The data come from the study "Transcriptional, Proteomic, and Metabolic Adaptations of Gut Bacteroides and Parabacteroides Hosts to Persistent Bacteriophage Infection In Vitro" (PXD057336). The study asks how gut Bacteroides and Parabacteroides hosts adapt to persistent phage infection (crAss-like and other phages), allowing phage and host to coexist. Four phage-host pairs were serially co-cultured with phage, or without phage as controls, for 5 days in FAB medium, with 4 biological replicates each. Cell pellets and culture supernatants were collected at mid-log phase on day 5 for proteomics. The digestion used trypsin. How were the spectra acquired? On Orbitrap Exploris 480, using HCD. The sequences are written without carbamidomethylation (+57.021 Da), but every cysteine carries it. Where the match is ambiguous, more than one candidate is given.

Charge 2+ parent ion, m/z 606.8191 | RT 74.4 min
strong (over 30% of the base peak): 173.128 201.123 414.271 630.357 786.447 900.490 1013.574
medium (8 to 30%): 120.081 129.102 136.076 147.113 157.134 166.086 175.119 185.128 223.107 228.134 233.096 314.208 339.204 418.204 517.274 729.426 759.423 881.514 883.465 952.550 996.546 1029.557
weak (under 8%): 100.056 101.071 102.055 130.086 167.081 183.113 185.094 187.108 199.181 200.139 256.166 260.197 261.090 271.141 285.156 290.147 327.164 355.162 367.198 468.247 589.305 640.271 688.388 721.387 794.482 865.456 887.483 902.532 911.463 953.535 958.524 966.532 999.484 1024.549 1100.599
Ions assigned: a1 = 102.06, y1-H2O = 129.10, y1-NH3 = 130.09, y1 = 147.11, a2 = 233.10, y2 = 260.20, b2 = 261.09, y4 = 414.27, y8 = 794.48, y9 = 881.51, y10 = 952.55
Proposed peptide: EMASN[Ammonia-loss]GLIPGIK, very low